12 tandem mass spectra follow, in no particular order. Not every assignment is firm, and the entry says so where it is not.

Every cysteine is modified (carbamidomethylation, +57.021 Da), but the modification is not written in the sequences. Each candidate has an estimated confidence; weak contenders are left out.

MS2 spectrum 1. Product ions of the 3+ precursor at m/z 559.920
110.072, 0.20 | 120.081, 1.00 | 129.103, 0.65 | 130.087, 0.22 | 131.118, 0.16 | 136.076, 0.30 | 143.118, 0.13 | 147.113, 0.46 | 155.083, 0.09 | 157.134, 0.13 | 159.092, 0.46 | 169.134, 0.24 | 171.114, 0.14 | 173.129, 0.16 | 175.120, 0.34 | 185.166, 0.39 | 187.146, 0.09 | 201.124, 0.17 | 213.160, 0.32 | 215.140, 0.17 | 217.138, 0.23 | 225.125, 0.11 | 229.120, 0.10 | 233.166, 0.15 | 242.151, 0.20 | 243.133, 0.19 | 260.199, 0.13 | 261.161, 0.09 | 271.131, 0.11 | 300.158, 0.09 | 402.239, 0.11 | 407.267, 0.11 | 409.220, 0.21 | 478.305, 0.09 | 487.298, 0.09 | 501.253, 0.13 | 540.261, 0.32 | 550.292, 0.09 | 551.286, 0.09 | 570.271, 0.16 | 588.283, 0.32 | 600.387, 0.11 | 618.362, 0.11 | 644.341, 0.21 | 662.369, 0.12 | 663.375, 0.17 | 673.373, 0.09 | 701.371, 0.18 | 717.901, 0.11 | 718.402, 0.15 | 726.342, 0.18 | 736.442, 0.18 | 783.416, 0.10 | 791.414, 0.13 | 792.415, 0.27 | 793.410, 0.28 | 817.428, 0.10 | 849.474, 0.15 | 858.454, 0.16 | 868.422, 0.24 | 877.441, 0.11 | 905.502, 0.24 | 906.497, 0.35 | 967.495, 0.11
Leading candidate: VKM[Oxidation]EDGEFWMSFR
Assignment confidence: 90%
Peak identities: 120.08 = imm. F, 159.09 = imm. W, 175.12 = y1, 409.22 = y3, 540.26 = y4, 726.34 = y5

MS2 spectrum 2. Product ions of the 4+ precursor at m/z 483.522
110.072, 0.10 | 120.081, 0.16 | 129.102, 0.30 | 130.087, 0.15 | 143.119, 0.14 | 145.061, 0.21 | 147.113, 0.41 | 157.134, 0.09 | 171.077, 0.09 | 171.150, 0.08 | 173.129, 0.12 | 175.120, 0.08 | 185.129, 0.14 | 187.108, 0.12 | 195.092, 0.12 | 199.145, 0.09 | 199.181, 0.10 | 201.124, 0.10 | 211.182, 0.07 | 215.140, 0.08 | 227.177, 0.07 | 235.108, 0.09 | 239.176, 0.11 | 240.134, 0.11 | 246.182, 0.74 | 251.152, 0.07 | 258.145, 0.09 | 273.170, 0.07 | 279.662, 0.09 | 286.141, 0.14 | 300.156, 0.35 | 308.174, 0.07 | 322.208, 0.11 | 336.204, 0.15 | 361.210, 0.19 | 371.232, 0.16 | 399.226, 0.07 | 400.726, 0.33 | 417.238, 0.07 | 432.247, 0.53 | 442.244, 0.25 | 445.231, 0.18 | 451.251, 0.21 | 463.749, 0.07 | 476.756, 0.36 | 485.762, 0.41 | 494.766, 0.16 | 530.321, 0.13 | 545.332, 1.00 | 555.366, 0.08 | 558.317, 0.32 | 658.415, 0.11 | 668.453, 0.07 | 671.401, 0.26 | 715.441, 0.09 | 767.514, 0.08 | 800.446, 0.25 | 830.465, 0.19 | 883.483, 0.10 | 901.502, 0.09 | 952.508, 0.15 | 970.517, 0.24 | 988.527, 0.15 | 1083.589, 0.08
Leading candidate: GHLHLLETSIDGILADVK
Assignment confidence: 99%
Peak identities: 110.07 = imm. H, 129.10 = y1-H2O, 130.09 = y1-NH3, 147.11 = y1, 157.13 = LA-CO internal, 173.13 = SI-CO internal, 185.13 = LA internal, 199.18 = LL-CO internal, 201.12 = SI internal, 227.18 = LL internal, 246.18 = y2, 251.15 = HL internal, 273.17 = y5++, 279.66 = b5++, 286.14 = IDG internal, 300.16 = LAD internal, 308.17 = b3, 336.20 = b6++, 361.21 = y3, 399.23 = IDGI internal, 400.73 = b7++, 417.24 = a4, 432.25 = y4, 442.24 = b8-H2O++, 445.23 = b4, 451.25 = b8++, 485.76 = b9-H2O++, 494.77 = b9++, 530.32 = a5, 545.33 = y5, 558.32 = b5, 658.42 = y6, 671.40 = b6, 715.44 = y7, 800.45 = b7, 830.47 = y8, 883.48 = b8-H2O, 901.50 = b8, 970.52 = b9-H2O, 988.53 = b9

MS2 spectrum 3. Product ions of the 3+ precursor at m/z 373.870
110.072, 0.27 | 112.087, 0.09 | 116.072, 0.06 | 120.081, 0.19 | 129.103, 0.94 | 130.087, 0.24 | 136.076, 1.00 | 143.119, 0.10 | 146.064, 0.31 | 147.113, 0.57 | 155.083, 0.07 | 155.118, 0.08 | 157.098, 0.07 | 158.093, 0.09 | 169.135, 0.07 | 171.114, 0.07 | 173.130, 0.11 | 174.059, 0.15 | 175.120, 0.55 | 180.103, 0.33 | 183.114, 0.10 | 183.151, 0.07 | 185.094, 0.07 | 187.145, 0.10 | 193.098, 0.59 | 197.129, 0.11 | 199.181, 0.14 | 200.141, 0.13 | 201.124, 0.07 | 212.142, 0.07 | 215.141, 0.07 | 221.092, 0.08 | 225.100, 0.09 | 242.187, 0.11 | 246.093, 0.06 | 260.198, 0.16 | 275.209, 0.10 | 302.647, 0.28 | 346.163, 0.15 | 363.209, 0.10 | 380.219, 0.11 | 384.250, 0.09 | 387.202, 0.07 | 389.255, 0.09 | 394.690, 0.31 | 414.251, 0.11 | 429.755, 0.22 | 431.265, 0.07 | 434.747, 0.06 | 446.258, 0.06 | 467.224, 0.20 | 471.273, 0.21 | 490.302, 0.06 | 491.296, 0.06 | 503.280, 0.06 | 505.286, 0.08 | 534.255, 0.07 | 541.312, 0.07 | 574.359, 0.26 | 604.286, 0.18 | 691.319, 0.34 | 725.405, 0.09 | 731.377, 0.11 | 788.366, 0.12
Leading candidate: LKM[Oxidation]PEMNIK
Assignment confidence: 85%
Peak identities: 129.10 = y1-H2O, 130.09 = y1-NH3, 147.11 = y1, 242.19 = b2, 260.20 = y2, 505.29 = y4, 731.38 = y6

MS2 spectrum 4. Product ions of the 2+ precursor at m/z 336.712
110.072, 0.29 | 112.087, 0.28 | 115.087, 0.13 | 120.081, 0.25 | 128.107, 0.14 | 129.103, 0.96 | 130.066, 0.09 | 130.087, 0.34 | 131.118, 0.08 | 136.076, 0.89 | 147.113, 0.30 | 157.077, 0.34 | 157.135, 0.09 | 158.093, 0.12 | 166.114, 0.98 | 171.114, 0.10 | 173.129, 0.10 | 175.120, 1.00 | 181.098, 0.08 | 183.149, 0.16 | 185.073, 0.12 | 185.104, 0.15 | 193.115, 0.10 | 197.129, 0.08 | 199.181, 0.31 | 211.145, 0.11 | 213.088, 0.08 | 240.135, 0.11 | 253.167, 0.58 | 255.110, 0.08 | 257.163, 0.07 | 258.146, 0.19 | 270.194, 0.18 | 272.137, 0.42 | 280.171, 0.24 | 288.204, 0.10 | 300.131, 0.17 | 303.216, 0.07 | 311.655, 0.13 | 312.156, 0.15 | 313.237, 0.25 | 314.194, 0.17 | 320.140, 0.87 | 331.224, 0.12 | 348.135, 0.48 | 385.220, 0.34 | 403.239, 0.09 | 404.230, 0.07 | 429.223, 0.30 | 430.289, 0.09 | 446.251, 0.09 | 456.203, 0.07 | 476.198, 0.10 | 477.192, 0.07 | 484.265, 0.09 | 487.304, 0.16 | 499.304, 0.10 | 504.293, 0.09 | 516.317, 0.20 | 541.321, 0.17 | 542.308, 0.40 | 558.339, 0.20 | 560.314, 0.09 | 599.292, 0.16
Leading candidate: KGAAGLR
Assignment confidence: 45%
Peak identities: 112.09 = imm. R-NH3, 158.09 = y1-NH3, 175.12 = y1, 193.12 = b5++, 240.14 = b3-NH3, 257.16 = b3, 270.19 = y2-H2O, 288.20 = y2, 385.22 = b5, 487.30 = y5

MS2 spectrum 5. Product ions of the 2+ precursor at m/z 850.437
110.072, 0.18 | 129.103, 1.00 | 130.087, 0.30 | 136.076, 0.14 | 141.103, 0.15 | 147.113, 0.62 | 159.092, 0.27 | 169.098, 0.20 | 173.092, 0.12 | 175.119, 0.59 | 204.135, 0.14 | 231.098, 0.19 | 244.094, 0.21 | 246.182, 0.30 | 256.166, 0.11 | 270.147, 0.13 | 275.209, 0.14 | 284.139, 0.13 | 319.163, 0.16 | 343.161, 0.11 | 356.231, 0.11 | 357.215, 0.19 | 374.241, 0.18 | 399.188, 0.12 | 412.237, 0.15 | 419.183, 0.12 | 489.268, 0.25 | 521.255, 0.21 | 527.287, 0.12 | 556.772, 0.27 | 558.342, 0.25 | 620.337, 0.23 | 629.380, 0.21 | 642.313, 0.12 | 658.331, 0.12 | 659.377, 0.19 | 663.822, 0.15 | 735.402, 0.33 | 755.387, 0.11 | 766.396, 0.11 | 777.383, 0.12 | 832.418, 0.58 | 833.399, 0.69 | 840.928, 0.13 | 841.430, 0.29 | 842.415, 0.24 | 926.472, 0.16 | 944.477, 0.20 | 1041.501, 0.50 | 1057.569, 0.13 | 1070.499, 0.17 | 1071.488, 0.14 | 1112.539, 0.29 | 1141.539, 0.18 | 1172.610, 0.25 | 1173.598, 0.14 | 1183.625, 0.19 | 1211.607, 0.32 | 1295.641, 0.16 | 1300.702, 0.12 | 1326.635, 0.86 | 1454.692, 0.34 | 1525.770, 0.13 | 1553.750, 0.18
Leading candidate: AALEQREQDAVDQVK
Assignment confidence: 99%
Peak identities: 129.10 = y1-H2O, 130.09 = y1-NH3, 147.11 = y1, 246.18 = y2, 256.17 = b3, 343.16 = VDQ internal, 356.23 = y3-H2O, 357.22 = y3-NH3, 374.24 = y3, 489.27 = y4, 521.26 = b9++, 556.77 = b10++, 658.33 = y11++, 659.38 = y6, 663.82 = b12++, 777.38 = b14++, 841.43 = p-H2O++, 926.47 = b8, 1041.50 = b9, 1112.54 = b10, 1211.61 = b11, 1326.64 = b12, 1454.69 = b13, 1525.77 = a14, 1553.75 = b14

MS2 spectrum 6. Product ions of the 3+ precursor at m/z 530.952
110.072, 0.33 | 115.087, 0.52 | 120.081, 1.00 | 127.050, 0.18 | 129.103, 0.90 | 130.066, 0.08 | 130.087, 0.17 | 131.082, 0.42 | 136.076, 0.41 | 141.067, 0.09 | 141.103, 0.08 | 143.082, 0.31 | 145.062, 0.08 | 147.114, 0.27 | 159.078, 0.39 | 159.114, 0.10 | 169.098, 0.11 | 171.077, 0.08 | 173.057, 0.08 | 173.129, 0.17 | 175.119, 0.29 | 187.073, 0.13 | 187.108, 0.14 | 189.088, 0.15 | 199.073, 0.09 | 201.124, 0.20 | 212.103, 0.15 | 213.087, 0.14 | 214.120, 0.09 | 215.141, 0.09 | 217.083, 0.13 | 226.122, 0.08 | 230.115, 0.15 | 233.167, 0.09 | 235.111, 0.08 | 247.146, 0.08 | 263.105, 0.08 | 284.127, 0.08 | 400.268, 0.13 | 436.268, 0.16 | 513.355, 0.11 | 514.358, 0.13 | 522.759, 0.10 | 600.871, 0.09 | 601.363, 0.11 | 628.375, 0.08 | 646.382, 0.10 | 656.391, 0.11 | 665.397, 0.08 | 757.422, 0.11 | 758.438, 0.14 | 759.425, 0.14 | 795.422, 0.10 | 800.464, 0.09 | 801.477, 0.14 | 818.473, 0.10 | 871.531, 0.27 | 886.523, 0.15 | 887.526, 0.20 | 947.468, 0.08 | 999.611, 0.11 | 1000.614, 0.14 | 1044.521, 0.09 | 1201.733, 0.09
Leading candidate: GDFDVSVPKVEGTLK
Assignment confidence: 90%
Peak identities: 120.08 = imm. F, 129.10 = y1-H2O, 130.09 = y1-NH3, 145.06 = a2, 147.11 = y1, 173.06 = b2, 201.12 = y4-NH3++, 436.27 = y8++, 628.38 = y6-H2O, 646.38 = y6, 871.53 = y8

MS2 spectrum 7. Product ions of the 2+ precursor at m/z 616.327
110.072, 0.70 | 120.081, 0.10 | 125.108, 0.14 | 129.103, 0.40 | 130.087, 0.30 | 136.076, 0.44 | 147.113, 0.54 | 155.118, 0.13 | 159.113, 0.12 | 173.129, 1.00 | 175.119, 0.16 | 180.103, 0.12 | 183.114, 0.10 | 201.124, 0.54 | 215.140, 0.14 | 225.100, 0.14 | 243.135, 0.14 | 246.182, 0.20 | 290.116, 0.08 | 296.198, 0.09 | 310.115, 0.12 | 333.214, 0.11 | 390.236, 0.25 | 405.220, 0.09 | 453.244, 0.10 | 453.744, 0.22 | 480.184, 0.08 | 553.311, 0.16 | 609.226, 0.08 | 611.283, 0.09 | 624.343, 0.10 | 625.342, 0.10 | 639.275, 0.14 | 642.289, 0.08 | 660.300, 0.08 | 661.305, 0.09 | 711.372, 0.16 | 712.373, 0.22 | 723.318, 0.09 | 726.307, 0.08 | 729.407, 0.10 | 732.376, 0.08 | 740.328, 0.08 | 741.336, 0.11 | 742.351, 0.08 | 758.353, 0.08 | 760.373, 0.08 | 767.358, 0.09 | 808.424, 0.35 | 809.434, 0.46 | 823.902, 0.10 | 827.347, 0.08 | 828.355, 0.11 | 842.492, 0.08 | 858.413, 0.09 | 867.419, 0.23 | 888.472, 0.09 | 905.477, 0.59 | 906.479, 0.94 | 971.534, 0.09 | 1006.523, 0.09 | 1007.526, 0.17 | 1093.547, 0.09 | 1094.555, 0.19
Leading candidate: LEM[Oxidation]LQQIANR
Assignment confidence: 90%
Peak identities: 175.12 = y1, 215.14 = a2, 243.14 = b2, 712.37 = y6-NH3, 729.41 = y6, 742.35 = b6-NH3, 842.49 = y7

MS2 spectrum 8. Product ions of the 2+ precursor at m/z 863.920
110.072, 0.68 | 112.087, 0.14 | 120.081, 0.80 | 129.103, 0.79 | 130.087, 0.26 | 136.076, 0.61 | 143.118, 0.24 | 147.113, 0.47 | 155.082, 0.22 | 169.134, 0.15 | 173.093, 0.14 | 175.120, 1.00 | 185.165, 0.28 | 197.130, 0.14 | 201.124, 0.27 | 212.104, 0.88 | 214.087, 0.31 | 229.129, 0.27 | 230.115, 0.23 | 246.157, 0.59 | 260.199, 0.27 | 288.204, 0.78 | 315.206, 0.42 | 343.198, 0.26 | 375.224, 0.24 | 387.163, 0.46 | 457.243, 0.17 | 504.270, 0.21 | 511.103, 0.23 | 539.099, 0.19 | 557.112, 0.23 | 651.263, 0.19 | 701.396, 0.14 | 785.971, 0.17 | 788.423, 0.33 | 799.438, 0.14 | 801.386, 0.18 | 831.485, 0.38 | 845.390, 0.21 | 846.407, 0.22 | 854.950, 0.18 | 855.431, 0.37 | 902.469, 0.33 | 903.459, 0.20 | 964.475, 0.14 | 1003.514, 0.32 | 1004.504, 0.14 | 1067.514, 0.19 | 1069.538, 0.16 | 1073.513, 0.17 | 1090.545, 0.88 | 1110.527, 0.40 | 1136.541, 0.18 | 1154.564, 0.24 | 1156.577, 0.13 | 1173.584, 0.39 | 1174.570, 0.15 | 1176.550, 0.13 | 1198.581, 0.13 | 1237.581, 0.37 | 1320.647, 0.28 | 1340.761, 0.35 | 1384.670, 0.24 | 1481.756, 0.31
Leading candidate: ATGLFM[Oxidation]STNGNLEDLK
Assignment confidence: 99%
Peak identities: 120.08 = imm. F, 129.10 = y1-H2O, 130.09 = y1-NH3, 147.11 = y1, 155.08 = b2-H2O, 173.09 = b2, 212.10 = b3-H2O, 230.12 = b3, 260.20 = y2, 315.21 = a4, 343.20 = b4, 375.22 = y3, 387.16 = TNGN internal, 504.27 = y4, 788.42 = y7, 902.47 = y8, 1003.51 = y9, 1073.51 = y10-NH3, 1090.55 = y10, 1173.58 = y11-CH4SO, 1237.58 = y11, 1320.65 = y12-CH4SO

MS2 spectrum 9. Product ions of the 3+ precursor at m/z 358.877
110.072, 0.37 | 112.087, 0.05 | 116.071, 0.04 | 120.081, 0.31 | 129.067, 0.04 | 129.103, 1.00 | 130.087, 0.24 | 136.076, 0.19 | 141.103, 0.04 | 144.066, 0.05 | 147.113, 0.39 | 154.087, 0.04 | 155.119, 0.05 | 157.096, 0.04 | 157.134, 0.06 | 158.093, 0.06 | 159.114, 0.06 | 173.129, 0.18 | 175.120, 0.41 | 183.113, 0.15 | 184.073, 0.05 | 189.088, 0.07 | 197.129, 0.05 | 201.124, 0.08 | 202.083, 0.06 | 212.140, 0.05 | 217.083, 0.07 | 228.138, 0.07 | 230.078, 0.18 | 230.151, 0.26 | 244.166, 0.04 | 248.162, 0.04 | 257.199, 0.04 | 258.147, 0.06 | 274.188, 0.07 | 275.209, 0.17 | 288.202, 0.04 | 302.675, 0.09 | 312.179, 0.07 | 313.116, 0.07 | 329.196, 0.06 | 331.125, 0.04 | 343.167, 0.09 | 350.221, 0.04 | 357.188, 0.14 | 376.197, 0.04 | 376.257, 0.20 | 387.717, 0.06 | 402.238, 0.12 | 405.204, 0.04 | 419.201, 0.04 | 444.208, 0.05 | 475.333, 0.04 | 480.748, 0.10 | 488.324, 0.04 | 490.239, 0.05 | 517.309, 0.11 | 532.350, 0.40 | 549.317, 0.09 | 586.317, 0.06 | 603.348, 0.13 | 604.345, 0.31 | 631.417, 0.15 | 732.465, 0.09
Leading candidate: LNDTVGVTKK
Assignment confidence: 99%
Peak identities: 129.10 = y1-H2O, 130.09 = y1-NH3, 147.11 = y1, 228.14 = b2, 257.20 = y2-H2O, 258.15 = TVG internal, 275.21 = y2, 313.12 = NDT-H2O internal, 331.13 = NDT internal, 343.17 = b3, 376.26 = y3, 444.21 = b4, 532.35 = y5, 631.42 = y6, 732.47 = y7

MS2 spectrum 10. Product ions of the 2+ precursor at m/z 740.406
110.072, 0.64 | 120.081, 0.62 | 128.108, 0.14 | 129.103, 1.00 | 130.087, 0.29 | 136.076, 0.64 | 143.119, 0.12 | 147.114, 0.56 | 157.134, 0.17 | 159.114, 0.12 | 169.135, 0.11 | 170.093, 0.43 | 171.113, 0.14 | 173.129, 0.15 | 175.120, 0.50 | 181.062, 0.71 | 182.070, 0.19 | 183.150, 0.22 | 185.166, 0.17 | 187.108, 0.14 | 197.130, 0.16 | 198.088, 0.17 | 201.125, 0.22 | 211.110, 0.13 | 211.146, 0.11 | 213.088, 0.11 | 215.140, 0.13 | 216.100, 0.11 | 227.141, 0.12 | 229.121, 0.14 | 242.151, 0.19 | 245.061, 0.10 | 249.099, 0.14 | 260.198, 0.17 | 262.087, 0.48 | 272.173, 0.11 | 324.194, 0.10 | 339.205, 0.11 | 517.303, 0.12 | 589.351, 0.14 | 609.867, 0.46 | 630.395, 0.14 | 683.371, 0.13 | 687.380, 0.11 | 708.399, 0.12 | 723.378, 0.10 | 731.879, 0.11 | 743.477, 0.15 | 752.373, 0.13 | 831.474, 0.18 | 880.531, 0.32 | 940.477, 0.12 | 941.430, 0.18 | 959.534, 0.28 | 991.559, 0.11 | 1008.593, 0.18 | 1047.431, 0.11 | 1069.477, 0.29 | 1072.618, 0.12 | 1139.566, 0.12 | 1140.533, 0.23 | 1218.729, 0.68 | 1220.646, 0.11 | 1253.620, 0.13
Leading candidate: NM[Oxidation]PLQHLLEQIK
Assignment confidence: 99%
Peak identities: 110.07 = imm. H, 129.10 = y1-H2O, 130.09 = y1-NH3, 147.11 = y1, 198.09 = b2-CH4SO, 245.06 = b2-NH3, 260.20 = y2, 262.09 = b2, 339.21 = PLQ internal, 517.30 = y4, 589.35 = PLQHL internal, 609.87 = y10++, 743.48 = y6, 880.53 = y7, 991.56 = y8-NH3, 1008.59 = y8, 1218.73 = y10

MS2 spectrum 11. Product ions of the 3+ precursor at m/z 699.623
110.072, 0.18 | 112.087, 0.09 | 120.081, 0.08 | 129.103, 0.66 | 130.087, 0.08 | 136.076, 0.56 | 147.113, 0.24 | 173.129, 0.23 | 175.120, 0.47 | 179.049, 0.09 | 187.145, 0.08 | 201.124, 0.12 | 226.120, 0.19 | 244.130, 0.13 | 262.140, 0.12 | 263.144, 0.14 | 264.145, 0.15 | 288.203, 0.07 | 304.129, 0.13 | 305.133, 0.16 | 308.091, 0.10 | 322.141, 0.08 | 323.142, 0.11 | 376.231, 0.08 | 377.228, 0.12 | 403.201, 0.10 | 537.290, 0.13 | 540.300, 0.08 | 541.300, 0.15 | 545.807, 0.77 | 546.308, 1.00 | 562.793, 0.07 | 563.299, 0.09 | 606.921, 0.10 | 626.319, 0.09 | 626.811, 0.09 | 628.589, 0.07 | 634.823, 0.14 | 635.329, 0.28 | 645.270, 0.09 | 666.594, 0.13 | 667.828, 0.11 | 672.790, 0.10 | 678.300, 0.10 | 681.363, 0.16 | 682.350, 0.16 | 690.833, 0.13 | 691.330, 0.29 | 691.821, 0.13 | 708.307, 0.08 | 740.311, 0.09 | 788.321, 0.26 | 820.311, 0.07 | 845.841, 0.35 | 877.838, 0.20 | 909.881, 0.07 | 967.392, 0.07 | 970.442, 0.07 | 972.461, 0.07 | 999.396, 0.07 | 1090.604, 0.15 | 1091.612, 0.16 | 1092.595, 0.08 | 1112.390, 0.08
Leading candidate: VDKDCAYCTDEM[Oxidation]FRDR
Assignment confidence: 90%
Peak identities: 112.09 = imm. R-NH3, 120.08 = imm. F, 136.08 = imm. Y, 175.12 = y1, 708.31 = y11-CH4SO++, 740.31 = y11++, 845.84 = y13-CH4SO++, 877.84 = y13++, 967.39 = y7-NH3, 999.40 = y15++

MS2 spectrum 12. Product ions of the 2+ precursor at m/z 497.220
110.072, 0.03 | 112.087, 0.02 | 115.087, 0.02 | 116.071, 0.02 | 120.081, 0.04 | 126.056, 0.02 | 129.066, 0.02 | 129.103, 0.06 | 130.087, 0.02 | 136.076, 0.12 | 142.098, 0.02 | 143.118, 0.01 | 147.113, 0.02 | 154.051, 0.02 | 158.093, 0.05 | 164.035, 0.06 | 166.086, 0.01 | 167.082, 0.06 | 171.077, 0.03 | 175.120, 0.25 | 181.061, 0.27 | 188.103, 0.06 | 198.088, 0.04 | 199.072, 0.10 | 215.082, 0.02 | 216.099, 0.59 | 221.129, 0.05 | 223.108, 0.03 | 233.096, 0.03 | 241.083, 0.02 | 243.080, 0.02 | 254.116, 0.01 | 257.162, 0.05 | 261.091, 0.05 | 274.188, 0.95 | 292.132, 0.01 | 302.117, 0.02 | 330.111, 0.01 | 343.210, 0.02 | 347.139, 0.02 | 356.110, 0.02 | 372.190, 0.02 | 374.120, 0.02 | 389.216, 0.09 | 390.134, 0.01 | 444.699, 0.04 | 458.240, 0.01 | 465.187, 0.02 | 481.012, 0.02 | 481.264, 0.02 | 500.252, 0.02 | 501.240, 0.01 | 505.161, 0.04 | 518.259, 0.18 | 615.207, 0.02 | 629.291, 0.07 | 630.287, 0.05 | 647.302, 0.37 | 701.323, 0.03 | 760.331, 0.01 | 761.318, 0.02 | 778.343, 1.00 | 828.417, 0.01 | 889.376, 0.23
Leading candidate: SQMEEDVR
Assignment confidence: 99%
Peak identities: 112.09 = imm. R-NH3, 158.09 = y1-NH3, 175.12 = y1, 188.10 = a2, 198.09 = b2-H2O, 199.07 = b2-NH3, 216.10 = b2, 233.10 = ME-CO internal, 243.08 = ME-H2O internal, 257.16 = y2-NH3, 261.09 = ME internal, 274.19 = y2, 330.11 = b3-NH3, 347.14 = b3, 356.11 = EED-H2O internal, 372.19 = y3-NH3, 374.12 = EED internal, 389.22 = y3, 390.13 = MEE internal, 444.70 = y7-H2O++, 500.25 = y4-H2O, 505.16 = MEED internal, 518.26 = y4, 629.29 = y5-H2O, 647.30 = y5, 760.33 = y6-H2O, 761.32 = y6-NH3, 778.34 = y6, 889.38 = y7-NH3

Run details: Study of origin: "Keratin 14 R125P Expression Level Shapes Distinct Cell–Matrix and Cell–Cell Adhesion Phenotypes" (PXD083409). Sample origin: Homo sapiens. Experimental condition: material: integrin adhesion complexes from keratinocytes; time: 72 h culture; extract: DTBP-crosslinked integrin adhesion complex isolation, in-gel trypsin digestion. For digestion, trypsin was used. Acquisition instrument: Q Exactive HF.